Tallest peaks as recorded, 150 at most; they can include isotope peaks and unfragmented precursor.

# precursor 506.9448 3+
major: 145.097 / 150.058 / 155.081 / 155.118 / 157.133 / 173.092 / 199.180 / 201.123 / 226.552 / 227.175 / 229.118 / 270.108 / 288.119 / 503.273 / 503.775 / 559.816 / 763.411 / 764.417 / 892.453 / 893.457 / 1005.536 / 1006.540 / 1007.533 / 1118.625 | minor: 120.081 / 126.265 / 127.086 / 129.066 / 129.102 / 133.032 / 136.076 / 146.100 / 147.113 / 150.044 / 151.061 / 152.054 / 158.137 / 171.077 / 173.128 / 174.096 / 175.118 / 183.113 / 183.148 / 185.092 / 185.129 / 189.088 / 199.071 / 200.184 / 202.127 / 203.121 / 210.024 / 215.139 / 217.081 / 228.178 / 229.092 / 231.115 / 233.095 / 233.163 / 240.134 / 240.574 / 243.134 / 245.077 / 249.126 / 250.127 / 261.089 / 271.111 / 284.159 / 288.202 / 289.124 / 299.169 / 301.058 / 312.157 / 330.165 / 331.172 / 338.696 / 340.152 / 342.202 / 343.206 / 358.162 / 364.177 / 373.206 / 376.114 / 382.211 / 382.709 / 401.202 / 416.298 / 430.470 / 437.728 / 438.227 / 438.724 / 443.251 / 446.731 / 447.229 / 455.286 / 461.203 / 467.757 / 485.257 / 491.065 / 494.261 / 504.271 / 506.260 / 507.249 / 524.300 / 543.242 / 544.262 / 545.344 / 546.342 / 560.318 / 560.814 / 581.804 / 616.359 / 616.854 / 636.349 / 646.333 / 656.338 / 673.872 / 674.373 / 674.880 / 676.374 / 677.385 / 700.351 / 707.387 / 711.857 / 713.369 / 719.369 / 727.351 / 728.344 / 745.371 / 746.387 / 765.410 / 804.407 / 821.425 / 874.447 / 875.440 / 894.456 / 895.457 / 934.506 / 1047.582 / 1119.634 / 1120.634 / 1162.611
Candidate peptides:
#1 ATDIILESMEKLR, probability 0.99
Precursor error: +0.2 ppm; Explained intensity: 67%; Protein match: Adenylosuccinate lyase (Ferpe_1988, H9UEU3); Location: 109-121; Protein's organism: Fervidobacterium pennivorans; Observed mass: 1517.813 Da; Order not fixed by the main ion series: A1-T2
Annotation: 145.097 a2+ | 146.100 a2+ M+1 | 155.081 b2-H2O+ | 173.092 b2+ | 174.096 b2+ M+1 | 175.118 y1+ | 189.088 int TD-CO | 199.071 int TD-H2O | 199.180 int II-CO | 200.184 int II-CO M+1 | 201.123 int DI-CO | 202.127 int DI-CO M+1 | 215.139 int LE-CO | 217.081 int TD | 227.175 int II | 228.178 int II M+1 | 229.118 int DI | 233.095 int ME-CO | 243.134 int LE | 261.089 int ME | 270.108 b3-H2O+ | 271.111 b3-H2O+ M+1 | 288.119 b3+ | 288.202 y2+ | 289.124 b3+ M+1 | 312.157 int TDI-H2O | 330.165 int TDI | 338.696 y5++ | 342.202 int DII | 343.206 int DII M+1 | 373.206 y6-H2O++ | 382.211 y6++ | 382.709 y6++ M+1 | 401.202 b4+ | 416.298 y3+ | 437.728 y7-H2O++ | 438.227 y7-H2O++ M+1 | 438.724 y7-H2O++ M+2 | 443.251 int TDII | 446.731 y7++ | 447.229 y7++ M+1 | 455.286 int DIIL | 461.203 int LESM | 494.261 y8-H2O++ | 503.273 y8++ | 503.775 y8++ M+1 | 545.344 y4+ | 546.342 y4+ M+1 | 559.816 y9++ | 560.318 y9++ M+1 | 616.359 y10++ | 673.872 y11++ | 674.373 y11++ M+1 | 674.880 y11++ M+2 | 676.374 y5+ | 746.387 y6-NH3+ | 763.411 y6+ | 764.417 y6+ M+1 | 874.447 y7-H2O+ | 892.453 y7+ | 893.457 y7+ M+1 | 894.456 y7+ M+2 | 895.457 y7+ M+3 | 1005.536 y8+ | 1006.540 y8+ M+1 | 1118.625 y9+ | 1119.634 y9+ M+1 | 1120.634 y9+ M+2
Likely co-fragmented peptide: VMEDILNAFREGK, charge 3, m/z 507.93; its peaks: 147.113 y1+ | 231.115 b2+ | 636.349 y5+ | 707.387 y6+ | 821.425 y7+ | 934.506 y8+

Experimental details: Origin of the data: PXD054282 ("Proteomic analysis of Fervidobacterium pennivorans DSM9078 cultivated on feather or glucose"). Taxonomy: Fervidobacterium pennivorans DSM 9078. Experimental condition: strain: DSM 9078; genome: CP003260. Proteolytic enzyme: trypsin. Mass spectrometer used: Orbitrap Exploris 480.